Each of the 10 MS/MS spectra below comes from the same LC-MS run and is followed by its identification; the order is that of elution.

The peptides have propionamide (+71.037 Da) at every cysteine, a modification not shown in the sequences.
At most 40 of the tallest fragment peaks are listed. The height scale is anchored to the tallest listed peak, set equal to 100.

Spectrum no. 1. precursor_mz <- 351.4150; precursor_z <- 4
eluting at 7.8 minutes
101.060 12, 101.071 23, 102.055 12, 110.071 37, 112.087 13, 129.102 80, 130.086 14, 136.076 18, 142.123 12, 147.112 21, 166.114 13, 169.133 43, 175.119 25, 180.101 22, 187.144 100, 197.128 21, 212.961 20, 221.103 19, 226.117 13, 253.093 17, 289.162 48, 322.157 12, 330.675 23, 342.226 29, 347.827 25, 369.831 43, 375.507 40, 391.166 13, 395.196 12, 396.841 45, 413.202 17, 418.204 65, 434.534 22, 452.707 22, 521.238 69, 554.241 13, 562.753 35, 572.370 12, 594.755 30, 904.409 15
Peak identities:
102.055  immonium E
110.071  immonium H
112.087  immonium R-17
175.119  y1
187.144  a2
197.128  b2-18
253.093  int. HD
289.162  y2
322.157  y5-17^2
330.675  y5^2
347.827  y8^3
395.196  y6^2
396.841  y9^3
418.204  y3
434.534  y10^3
452.707  y7^2
521.238  y8^2
562.753  y9-64^2
594.755  y9^2
904.409  y7
Top candidate: TIM[+15.9949]HDENKENR
Chance of being right: 99%
Modified residues: oxidation on M3 | Formula: C55H91N19O22S | Calculated monoisotopic mass: 1401.6307 Da | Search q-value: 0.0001 | Measured neutral mass: 1401.631 Da | Residues whose order the peaks leave open: N7-K8

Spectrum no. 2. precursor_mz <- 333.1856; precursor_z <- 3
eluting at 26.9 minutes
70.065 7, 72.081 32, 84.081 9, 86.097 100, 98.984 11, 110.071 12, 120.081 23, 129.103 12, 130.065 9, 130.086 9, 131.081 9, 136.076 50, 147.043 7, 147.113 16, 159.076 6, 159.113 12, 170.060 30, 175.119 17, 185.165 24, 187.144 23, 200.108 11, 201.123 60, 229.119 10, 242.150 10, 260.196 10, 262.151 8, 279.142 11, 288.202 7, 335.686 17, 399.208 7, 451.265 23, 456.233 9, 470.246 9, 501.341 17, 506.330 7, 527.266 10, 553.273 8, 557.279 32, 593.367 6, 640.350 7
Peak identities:
72.081  immonium V
86.097  immonium L/I
110.071  immonium H
131.081  int. SA-28
159.076  int. SA
175.119  y1
200.108  y3^2
201.123  a2
229.119  b2
262.151  y2
279.142  y5^2
335.686  y6^2
399.208  y3
470.246  y4
557.279  y5
Top candidate: DLVLSAHSR
Chance of being right: 99%
Modified residues: none | Formula: C42H72N14O14 | Calculated monoisotopic mass: 996.5352 Da | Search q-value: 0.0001 | Measured neutral mass: 996.535 Da | Residues whose order the peaks leave open: D1-L2

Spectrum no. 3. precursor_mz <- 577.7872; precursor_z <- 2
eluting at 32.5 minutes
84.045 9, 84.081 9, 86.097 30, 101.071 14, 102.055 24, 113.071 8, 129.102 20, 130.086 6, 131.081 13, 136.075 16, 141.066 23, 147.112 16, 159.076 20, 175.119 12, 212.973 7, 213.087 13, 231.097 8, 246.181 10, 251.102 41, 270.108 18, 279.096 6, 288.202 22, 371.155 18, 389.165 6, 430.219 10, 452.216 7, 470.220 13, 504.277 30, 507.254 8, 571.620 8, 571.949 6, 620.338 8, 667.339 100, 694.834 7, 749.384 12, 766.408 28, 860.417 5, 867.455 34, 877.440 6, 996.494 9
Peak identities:
84.045  immonium E-18
86.097  immonium L/I
102.055  immonium E
131.081  a2
136.075  immonium Y
141.066  b2-18
159.076  b2
175.119  y1
213.087  int. TE-18
231.097  int. TE
251.102  int. YS
270.108  b3-18
288.202  y2
371.155  b4-18
389.165  b4
470.220  b5-18
504.277  y4
667.339  y5
749.384  y6-17
766.408  y6
867.455  y7
996.494  y8
Top candidate: GTETVYSEIR
Chance of being right: 99%
Modified residues: none | Formula: C49H79N13O19 | Calculated monoisotopic mass: 1153.5615 Da | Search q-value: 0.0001 | Measured neutral mass: 1153.560 Da | Residues whose order the peaks leave open: G1-T2, S7-E8

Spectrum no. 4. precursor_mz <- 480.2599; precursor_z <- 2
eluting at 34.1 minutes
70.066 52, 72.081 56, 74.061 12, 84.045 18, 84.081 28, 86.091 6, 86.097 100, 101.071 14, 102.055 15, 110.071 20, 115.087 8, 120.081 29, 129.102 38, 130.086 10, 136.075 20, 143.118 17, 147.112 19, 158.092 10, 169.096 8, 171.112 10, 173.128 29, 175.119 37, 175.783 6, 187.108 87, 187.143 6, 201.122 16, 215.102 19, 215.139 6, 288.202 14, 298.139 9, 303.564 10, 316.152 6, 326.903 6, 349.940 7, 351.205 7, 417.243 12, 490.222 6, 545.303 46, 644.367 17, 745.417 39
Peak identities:
72.081  immonium V
74.061  immonium T
84.045  immonium E-18
86.097  immonium L/I
101.071  immonium Q
102.055  immonium E
158.092  y1-17
173.128  int. VT-28
175.119  y1
187.108  a2
201.122  int. VT
215.102  b2
288.202  y2
298.139  b3-18
316.152  b3
417.243  y3
545.303  y4
644.367  y5
745.417  y6
Top candidate: DVTVQELR
Chance of being right: 99%
Modified residues: none | Formula: C40H70N12O15 | Calculated monoisotopic mass: 958.5084 Da | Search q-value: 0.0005 | Measured neutral mass: 958.505 Da | Residues whose order the peaks leave open: D1-V2

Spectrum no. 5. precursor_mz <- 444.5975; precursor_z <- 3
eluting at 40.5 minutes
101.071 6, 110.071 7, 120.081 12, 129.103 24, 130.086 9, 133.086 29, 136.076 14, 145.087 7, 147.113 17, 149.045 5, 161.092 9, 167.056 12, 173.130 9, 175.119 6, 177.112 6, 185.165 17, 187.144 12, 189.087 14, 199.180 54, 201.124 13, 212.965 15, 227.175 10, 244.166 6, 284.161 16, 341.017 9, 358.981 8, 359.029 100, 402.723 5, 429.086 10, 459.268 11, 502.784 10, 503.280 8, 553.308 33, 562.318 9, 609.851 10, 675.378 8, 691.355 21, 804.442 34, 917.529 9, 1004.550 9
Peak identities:
129.103  y1-18
130.086  y1-17
147.113  y1
199.180  a2
227.175  b2
402.723  y7^2
459.268  y8^2
502.784  y9^2
553.308  y10^2
562.318  y5
609.851  y11^2
691.355  y6
804.442  y7
917.529  y8
1004.550  y9
Top candidate: IITSILEKEASK
Chance of being right: 99%
Modified residues: none | Formula: C59H106N14O20 | Calculated monoisotopic mass: 1330.7708 Da | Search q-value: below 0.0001 | Measured neutral mass: 1330.771 Da | Residues whose order the peaks leave open: K8-S11

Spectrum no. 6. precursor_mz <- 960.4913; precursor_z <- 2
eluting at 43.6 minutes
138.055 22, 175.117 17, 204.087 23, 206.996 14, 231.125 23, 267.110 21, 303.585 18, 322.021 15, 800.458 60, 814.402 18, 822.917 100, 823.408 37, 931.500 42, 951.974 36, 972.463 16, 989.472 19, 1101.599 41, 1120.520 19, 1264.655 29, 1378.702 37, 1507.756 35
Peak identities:
175.117  y1
800.458  y7
814.402  y14-17^2
822.917  y14^2
931.500  y8
951.974  precursor-17^2
972.463  b8-17
989.472  b8
1101.599  y10
1120.520  b9
1264.655  y11
1378.702  y12
1507.756  y13
Top candidate: FKHENYGLMPLNSTLR
Chance of being right: 99%
Modified residues: none | Formula: C86H134N24O24S | Calculated monoisotopic mass: 1918.9724 Da | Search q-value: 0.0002 | Measured neutral mass: 1918.968 Da | Residues whose order the peaks leave open: F1-K2, G7-L8, P10-L15

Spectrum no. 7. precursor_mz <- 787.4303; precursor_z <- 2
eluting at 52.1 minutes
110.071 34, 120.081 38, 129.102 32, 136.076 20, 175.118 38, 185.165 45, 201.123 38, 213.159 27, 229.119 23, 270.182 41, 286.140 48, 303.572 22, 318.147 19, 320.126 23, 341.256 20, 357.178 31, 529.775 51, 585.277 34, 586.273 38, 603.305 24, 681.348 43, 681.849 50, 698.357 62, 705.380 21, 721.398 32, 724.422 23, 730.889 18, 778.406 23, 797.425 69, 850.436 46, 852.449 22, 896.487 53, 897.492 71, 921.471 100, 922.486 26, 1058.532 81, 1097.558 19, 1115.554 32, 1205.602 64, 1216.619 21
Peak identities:
110.071  immonium H
120.081  immonium F
136.076  immonium Y
175.118  y1
185.165  a2
213.159  b2
270.182  b3
529.775  y9^2
603.305  y10^2
681.348  y12^2
681.849  y12^2 13C
721.398  y6
724.422  b7
730.889  y13^2
850.436  y7
921.471  y8
1058.532  y9
1205.602  y10
Top candidate: LVGVFHAEYGVLNR
Chance of being right: 99%
Modified residues: none | Formula: C73H112N20O19 | Calculated monoisotopic mass: 1572.8413 Da | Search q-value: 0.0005 | Measured neutral mass: 1572.846 Da | Residues whose order the peaks leave open: Y9-N13

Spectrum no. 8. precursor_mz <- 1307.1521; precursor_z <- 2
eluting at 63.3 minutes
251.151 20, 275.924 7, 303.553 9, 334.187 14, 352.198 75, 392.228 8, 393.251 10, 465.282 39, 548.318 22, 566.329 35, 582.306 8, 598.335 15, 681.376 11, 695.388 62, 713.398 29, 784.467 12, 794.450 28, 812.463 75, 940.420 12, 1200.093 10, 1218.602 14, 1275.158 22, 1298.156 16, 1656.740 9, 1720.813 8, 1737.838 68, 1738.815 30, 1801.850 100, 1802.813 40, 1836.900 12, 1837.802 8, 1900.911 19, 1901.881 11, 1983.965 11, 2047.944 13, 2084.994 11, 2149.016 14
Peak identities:
251.151  int. IH
334.187  b3-18
352.198  b3
393.251  y3
465.282  b4
548.318  b5-18
566.329  b5
695.388  b6-18
713.398  b6
784.467  a7
794.450  b7-18
812.463  b7
1200.093  y21^2
1218.602  y11
1275.158  precursor-64^2
1298.156  precursor-18^2
1737.838  y16-64
1801.850  y16
1836.900  y17-64
1900.911  y17
2047.944  y18
2149.016  y19
Top candidate: TIHLTFVPDEEIGGHQGM[+15.9949]ELFVK
Chance of being right: 90%
Modified residues: oxidation on M18 | Formula: C118H181N29O36S | Calculated monoisotopic mass: 2612.2945 Da | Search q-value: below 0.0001 | Measured neutral mass: 2612.290 Da | Residues whose order the peaks leave open: T1-I2, P8-I12, G13-L20, F21-K23

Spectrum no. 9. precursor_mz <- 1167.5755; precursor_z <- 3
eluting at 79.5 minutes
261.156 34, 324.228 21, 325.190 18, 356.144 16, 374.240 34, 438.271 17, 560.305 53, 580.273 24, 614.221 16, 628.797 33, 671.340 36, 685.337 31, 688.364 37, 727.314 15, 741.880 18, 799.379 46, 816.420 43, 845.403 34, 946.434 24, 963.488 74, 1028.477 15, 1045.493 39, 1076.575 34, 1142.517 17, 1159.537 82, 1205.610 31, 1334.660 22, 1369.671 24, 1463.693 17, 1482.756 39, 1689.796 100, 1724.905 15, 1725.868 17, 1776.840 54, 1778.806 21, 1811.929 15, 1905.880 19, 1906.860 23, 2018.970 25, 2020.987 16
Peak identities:
261.156  y2
324.228  int. PLI
325.190  int. NPL
356.144  int. PEE
374.240  y3
438.271  int. NPLI
560.305  y5
580.273  b11^2
628.797  b12^2
671.340  y6-17
685.337  b13^2
688.364  y6
727.314  int. PEEEEL
741.880  b14^2
816.420  y7
845.403  y14^2
946.434  b9
963.488  y8
1028.477  b10-17
1045.493  b10
1076.575  y9
1142.517  b11-17
1159.537  b11
1205.610  y10
1334.660  y11
1369.671  b13
1463.693  y12
1482.756  b14
1689.796  y14
1724.905  b16
1776.840  y15
1811.929  b17
1905.880  y16
2018.970  y17
2020.987  b19-17
Top candidate: DSENKGPAFVNPLILESPEEEELFQQGELNK
Chance of being right: 99%
Modified residues: none | Formula: C154H238N38O55 | Calculated monoisotopic mass: 3499.6995 Da | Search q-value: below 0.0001 | Measured neutral mass: 3499.705 Da | Residues whose order the peaks leave open: D1-F9, P18-E19, G27-E28, N30-K31

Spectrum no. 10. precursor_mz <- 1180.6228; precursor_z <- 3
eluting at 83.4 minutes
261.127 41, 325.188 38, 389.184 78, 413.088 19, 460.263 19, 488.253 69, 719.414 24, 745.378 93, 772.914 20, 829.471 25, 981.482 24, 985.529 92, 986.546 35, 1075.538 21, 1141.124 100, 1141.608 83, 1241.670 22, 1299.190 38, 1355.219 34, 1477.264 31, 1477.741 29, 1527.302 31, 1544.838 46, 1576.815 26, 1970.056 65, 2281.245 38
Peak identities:
261.127  b2
325.188  b3-64
389.184  b3
488.253  b4
745.378  y6
772.914  y13^2
985.529  y17^2
1141.124  y20^2
1355.219  y24^2
1477.264  y26^2
1544.838  y13
1970.056  y17
2281.245  y20
Top candidate: M[+15.9949]IQVVDEIDSIPTLPNLTPLFITIDPERDTK
Chance of being right: 90%
Modified residues: oxidation on M1 | Formula: C158H259N37O52S | Calculated monoisotopic mass: 3538.8481 Da | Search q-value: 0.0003 | Measured neutral mass: 3538.847 Da | Residues whose order the peaks leave open: M1-I2, D6-E7, I8-I11, P12-L14, P15-T18, P19-D25, P26-K31

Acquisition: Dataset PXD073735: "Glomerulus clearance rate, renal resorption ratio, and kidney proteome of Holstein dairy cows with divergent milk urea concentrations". Sample organism: Bos taurus. Sample details: strain: German Holstein; material: kidney cortex and medulla; medium: total mixed ration, 15% crude protein. Protease for the digest: trypsin. Data were collected on Q Exactive HF.